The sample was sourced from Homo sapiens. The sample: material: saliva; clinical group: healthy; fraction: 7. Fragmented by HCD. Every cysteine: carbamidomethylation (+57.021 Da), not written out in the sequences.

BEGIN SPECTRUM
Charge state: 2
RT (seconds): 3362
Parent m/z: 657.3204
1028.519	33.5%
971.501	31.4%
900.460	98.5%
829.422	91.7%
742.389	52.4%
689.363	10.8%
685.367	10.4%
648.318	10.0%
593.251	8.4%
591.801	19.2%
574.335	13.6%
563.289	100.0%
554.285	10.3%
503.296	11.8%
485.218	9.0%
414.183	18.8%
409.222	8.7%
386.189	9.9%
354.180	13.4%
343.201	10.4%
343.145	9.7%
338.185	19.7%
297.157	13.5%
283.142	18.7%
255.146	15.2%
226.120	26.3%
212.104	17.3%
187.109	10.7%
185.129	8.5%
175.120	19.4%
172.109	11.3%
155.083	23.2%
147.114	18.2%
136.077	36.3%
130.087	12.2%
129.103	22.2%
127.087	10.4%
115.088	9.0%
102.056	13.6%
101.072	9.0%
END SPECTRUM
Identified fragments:
* 343.201 = y(3) +PNL
* 685.367 = y(6) +GER
* 742.389 = y(7) +G
* 829.422 = y(8) +S
* 900.460 = y(9) +A
* 971.501 = y(10) +A
* 1028.519 = y(11) +G
* 563.289 = y(12)^2+ +P
* 591.801 = y(13)^2+ +G
* 343.145 = b(4)
* 414.183 = b(5) +A
* 485.218 = b(6) +A
* 554.285 = y(12)-H2O^2+
* 386.189 = a(5)
* 648.318 = parent-H2O^2+
* 127.087 = GP-CO internal
* 155.083 = GP internal
* 212.104 = PN internal
* 226.120 = PGA internal
* 283.142 = GPGA internal
* 297.157 = PGAA internal
* 102.056 = Imm-E
Proposed peptide: MGPGAASGGERPNL, probability 0.99
Molecular formula: C53H88N18O19S
Calculated monoisotopic mass: 1312.6194 Da
Precursor error: +5.2 ppm